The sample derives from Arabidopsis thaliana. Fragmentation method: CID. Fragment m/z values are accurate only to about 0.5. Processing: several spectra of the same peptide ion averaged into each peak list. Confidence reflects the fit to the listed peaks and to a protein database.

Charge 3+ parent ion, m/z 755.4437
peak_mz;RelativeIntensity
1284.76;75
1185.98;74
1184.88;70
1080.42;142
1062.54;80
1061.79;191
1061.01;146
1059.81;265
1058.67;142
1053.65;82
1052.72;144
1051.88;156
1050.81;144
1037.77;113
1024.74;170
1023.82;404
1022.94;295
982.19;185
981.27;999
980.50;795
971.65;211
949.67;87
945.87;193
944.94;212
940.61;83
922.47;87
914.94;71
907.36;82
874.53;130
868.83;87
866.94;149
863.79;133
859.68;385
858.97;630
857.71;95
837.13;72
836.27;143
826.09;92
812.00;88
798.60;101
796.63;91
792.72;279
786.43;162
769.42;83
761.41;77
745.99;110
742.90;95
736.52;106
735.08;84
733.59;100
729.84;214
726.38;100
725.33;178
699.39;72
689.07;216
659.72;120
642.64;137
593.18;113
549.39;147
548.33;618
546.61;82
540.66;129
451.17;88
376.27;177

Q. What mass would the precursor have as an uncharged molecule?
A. 2263.309 Da = 3 × (m/z − 1.00728).

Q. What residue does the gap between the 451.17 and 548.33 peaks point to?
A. Here the gap is 97.16, a match for proline (P) with its residue mass of 97.05.

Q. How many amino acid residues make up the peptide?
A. Length: 13 residues.

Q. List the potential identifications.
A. [iTRAQ8plex]-AYGEAANVFGK[iTRAQ8plex]PK[iTRAQ8plex], 99%

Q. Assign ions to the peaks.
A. {"376.27": "b(1)", "451.17": "y(1)", "540.66": "b(8) 2+", "548.33": "y(2)", "549.39": "y(2) isotope", "642.64": "y(6) 2+ or b(10) 2+", "699.39": "y(7) 2+", "725.33": "b(4)", "726.38": "b(4) isotope", "735.08": "y(8) 2+", "761.41": "y(9)-H2O 2+", "858.97": "b(11) 2+", "863.79": "y(11) 2+", "907.36": "b(12) 2+", "944.94": "y(12) 2+", "980.50": "y(3)", "981.27": "b(7)", "982.19": "b(7) isotope", "1037.77": "y(4)", "1080.42": "b(8)", "1184.88": "y(5)", "1284.76": "b(10)"}

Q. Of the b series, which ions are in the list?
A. b1, b4, b7, b8, b10, b11 and b12.

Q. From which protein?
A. Oxygen-evolving enhancer protein 2-1, chloroplastic (PSBP1, Q42029), residues 78 to 90.